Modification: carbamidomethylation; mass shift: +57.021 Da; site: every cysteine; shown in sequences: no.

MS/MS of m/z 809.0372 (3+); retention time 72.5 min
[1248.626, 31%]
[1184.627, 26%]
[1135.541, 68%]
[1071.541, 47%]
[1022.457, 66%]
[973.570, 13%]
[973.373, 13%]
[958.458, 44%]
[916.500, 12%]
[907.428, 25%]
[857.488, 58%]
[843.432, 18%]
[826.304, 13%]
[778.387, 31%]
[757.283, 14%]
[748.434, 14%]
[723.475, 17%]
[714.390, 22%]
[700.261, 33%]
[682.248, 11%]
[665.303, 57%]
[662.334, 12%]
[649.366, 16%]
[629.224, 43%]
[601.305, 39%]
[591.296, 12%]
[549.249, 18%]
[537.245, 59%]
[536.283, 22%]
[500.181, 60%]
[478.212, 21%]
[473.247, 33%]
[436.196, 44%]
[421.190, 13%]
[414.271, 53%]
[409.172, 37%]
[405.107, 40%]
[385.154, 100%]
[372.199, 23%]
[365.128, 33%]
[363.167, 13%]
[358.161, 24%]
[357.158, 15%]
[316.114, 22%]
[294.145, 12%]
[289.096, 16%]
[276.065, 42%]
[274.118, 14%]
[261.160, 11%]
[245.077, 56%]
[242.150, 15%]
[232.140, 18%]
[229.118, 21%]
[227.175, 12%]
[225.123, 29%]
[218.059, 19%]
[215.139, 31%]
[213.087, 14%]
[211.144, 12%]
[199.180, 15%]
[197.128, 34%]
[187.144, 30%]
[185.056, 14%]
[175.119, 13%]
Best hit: [-17.0265]-QLCDEAGCFLILDEIQTGM[+15.9949]GR
Confidence in the match: 99%
Modifications: cyclisation to pyroglutamate on the N-terminus and oxidation on M19; Chemical formula: C101H161N27O36S3; Theoretical neutral mass: 2424.0760 Da; Precursor mass error: +5.7 ppm; Matched intensity: 75%; Cleavages seen: 16 of 20; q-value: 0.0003; Protein match: Putrescine aminotransferase (Putrescine--2-oxoglutaricacid transaminase) (PATase) (PAT) (COPRO5265_0652, B5Y8A4); Position in protein: 211-231; Organism: Coprothermobacter proteolyticus; Neutral mass: 2424.090 Da
What each peak is:
- 175.119: y1+
- 197.128: a2+
- 199.180: internal LI-CO
- 218.059: internal GC
- 225.123: b2+
- 227.175: internal LI
- 229.118: internal LD
- 232.140: y2+
- 242.150: internal IQ
- 245.077: internal DE
- 261.160: internal FL
- 276.065: internal CD
- 289.096: internal AGC
- 316.114: internal DEA
- 357.158: a3+
- 358.161: internal LDE
- 365.128: internal GCF
- 372.199: y4-CH4SO+
- 385.154: b3+
- 405.107: internal CDE
- 421.190: internal CFL
- 436.196: y4+
- 473.247: y5-CH4SO+
- 478.212: internal GCFL
- 500.181: b4+
- 537.245: y5+
- 601.305: y6-CH4SO+
- 629.224: b5+
- 665.303: y6+
- 682.248: b6-H2O+
- 700.261: b6+
- 714.390: y7-CH4SO+
- 757.283: b7+
- 778.387: y7+
- 843.432: y8-CH4SO+
- 907.428: y8+
- 958.458: y9-CH4SO+
- 1022.457: y9+
- 1071.541: y10-CH4SO+
- 1135.541: y10+
- 1184.627: y11-CH4SO+
- 1248.626: y11+

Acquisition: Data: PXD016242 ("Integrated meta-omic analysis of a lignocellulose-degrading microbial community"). Experimental condition: organism: SEM1b microbial consortium (Ruminiclostridium thermocellum, Coprothermobacter proteolyticus, Methanothermobacter thermautotrophicus and others); material: cells from culture; medium: spruce cellulose medium; time: 23 h. Digestion protease: trypsin. Acquisition: HCD on Q Exactive.